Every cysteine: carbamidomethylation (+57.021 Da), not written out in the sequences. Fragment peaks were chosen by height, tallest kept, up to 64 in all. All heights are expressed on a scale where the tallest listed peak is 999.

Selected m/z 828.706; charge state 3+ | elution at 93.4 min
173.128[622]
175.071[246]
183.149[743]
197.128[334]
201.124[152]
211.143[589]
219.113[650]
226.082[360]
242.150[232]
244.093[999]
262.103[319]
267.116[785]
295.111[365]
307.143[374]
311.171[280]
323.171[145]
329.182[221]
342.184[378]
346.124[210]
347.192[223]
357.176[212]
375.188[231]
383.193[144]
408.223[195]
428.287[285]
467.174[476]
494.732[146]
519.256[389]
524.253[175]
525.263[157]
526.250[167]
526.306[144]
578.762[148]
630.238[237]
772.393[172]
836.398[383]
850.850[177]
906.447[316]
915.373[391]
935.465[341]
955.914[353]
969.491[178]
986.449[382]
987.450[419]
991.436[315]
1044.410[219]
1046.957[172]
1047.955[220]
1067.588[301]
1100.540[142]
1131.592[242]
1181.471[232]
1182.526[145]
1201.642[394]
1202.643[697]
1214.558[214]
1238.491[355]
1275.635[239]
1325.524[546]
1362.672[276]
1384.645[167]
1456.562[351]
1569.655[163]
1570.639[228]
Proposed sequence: SSSLQAPIMLMSGHEGEVYCCK [near certain]
Formula: C103H166N28O35S4
Monoisotopic mass: 2483.0953 Da
Explained intensity: 37%
Protein: U5 small nuclear ribonucleoprotein 40 kDa protein (snrnp40, A0A8C4EI41)
Location: 42-63
Species: Dicentrarchus labrax
Observed mass: 2483.096 Da
Residues whose order the peaks leave open: P7-I8, G16-V18, C21-K22
Fragment annotation: {"307.143": "y2", "467.174": "y3", "630.238": "y4", "915.373": "y7", "1044.410": "y8", "1181.471": "y9", "1238.491": "y10", "1325.524": "y11", "1456.562": "y12", "1569.655": "y13", "850.850": "y14^2", "955.914": "y16^2", "991.436": "y17^2", "175.071": "b2", "262.103": "b3", "375.188": "b4", "1046.957": "y18-NH3^2", "244.093": "b3-H2O", "357.176": "b4-H2O", "347.192": "a4", "311.171": "int. SLQ-H2O", "329.182": "int. SLQ", "342.184": "int. PIM"}

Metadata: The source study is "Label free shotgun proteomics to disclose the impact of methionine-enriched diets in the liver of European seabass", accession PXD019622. The sample was sourced from Dicentrarchus labrax. Sample details: material: liver; time: 85 days of feeding. Digestion: trypsin. The mass spectrometer was Q Exactive.